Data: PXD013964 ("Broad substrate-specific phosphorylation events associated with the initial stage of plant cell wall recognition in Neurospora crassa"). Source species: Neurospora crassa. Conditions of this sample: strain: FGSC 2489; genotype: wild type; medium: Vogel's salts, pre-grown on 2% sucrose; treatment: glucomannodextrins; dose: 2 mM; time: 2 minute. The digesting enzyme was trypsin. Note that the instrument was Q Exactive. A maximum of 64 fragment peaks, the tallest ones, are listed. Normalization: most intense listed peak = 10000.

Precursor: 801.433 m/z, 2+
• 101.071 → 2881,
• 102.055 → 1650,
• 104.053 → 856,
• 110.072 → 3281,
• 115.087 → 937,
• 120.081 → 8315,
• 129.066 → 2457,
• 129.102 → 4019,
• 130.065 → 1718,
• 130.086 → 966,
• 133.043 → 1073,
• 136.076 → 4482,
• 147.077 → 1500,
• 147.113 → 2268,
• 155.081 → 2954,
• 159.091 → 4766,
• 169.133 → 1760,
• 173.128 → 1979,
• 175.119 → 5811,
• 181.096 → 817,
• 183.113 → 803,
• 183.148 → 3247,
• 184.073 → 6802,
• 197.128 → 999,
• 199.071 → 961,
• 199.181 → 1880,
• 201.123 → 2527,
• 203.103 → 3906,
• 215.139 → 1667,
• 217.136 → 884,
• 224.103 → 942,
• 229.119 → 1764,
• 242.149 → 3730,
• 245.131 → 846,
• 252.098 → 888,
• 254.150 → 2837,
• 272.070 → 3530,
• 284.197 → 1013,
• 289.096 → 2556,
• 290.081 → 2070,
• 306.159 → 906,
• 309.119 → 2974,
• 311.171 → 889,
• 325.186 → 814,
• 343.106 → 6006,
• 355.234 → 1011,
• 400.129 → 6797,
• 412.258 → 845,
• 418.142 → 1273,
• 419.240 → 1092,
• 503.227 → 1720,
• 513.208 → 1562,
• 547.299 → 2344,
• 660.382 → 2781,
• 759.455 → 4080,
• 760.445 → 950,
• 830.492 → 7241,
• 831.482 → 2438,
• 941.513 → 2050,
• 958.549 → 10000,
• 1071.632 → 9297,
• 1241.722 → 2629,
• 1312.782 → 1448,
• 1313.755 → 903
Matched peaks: {"175.119": "y1", "306.159": "y2", "419.240": "y3", "547.299": "y4", "660.382": "y5", "759.455": "y6", "830.492": "y7", "958.549": "y8", "1071.632": "y9", "1241.722": "y11", "1312.782": "y12", "290.081": "b2", "418.142": "b4", "941.513": "y8-NH3", "272.070": "b2-H2O", "343.106": "b3-H2O", "400.129": "b4-H2O", "513.208": "b5-H2O", "102.055": "a1", "129.066": "int. AG", "217.136": "int. LM-CO", "242.149": "int. LQ", "245.131": "int. LM", "284.197": "int. GLL", "289.096": "int. C(cam)AG", "355.234": "int. LLQ", "412.258": "int. GLLQ", "101.071": "Q immonium", "104.053": "M immonium", "133.043": "C(cam) immonium"}
Peptide candidates: {"EC(cam)AGLLQAVLQLMR": 0.99}
Calculated monoisotopic mass: 1600.8429 Da
Backbone bonds with an ion: 12 of 13
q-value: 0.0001
From protein: GARP complex subunit Vps53 (NCU03024, Q7SGZ2)
Protein positions: 147-160
Organism: Neurospora crassa
Precursor neutral mass: 1600.851 Da
Stretches of unproven order: E1-C2